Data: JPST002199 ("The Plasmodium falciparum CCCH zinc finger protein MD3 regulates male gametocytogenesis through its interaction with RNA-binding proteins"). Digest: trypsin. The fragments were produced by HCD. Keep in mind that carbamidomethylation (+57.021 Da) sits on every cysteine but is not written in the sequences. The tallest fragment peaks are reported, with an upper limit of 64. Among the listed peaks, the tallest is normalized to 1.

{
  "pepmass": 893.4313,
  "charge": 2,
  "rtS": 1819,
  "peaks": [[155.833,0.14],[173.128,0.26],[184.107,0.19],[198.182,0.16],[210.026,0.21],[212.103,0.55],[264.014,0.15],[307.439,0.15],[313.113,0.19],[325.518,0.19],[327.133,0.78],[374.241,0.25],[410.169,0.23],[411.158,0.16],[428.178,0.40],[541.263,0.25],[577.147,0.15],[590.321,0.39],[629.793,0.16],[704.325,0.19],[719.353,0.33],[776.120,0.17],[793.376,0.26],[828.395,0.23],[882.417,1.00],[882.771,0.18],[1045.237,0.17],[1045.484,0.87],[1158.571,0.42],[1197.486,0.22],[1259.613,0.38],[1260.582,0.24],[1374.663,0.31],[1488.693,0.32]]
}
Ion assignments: 882.417 y7, 1045.484 y8, 327.133 internal YY, 212.103 internal PN, 1158.571 y9, 428.178 internal PNDT, 590.321 y5, 1259.613 y10, 719.353 y6, 1488.693 y12, 1374.663 y11, 793.376 y13²⁺, 173.128 a2, 541.263 internal TLYY, 374.241 y3, 184.107 internal PN-CO, 704.325 internal PNDTLY
Likeliest peptide: ISPNDTLYYETDNIK (confidence 99%)
Modifications: none | Elemental formula: C79H120N18O29 | Error: +0.7 ppm | Matched intensity: 70%